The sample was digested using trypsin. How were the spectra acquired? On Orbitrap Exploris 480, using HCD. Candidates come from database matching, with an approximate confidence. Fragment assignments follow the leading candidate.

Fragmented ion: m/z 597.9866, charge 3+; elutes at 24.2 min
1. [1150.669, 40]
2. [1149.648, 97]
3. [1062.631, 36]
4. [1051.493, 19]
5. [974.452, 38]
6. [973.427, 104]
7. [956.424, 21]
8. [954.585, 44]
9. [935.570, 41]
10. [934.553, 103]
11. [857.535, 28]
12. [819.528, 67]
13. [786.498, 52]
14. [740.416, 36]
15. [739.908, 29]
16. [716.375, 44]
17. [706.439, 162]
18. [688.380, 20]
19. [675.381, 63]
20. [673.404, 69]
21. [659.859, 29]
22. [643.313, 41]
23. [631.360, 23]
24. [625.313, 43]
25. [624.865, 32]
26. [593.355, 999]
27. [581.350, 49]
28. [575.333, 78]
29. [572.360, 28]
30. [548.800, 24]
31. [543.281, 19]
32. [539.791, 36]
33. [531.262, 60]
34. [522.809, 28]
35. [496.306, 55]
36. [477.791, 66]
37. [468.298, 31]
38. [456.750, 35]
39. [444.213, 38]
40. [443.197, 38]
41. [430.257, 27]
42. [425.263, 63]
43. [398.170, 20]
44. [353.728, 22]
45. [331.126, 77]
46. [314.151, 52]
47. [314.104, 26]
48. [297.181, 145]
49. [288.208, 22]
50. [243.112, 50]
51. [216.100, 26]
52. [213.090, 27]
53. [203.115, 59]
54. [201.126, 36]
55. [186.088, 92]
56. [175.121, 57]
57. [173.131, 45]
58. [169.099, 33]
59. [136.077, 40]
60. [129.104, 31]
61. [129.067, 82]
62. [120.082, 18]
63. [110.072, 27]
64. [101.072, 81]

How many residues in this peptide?
It has 17 residues.

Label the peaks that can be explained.
a2 101.072, immonium H 110.072, b2 129.067, int(PA) 169.099, int(TV-CO) 173.131, y1 175.121, b3 186.088, int(TV) 201.126, int(SQ) 216.100, y2 288.208, y5 2+ 297.181, b4 314.151, int(SQD) 331.126, y6 2+ 353.728, y3 425.263, b5 443.197, int(SQDL) 444.213, y4 496.306, y9-H2O 2+ 522.809, y10 2+ 575.333, y5 593.355, y11 2+ 624.865, b7 643.313, y12 2+ 675.381, y6 706.439, y13 2+ 739.908, y13 2+ iso1 740.416, y7 819.528, y8 934.553, b10 973.427, y9 1062.631, y10 1149.648

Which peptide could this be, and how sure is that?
{"AGGQETVSQDLLPAHLR": "99%"}
Probably mixed in: AGNPALTAALAAR (2+, m/z 598.84): b3 243.112, y6 572.360, y7 673.404, y10 954.585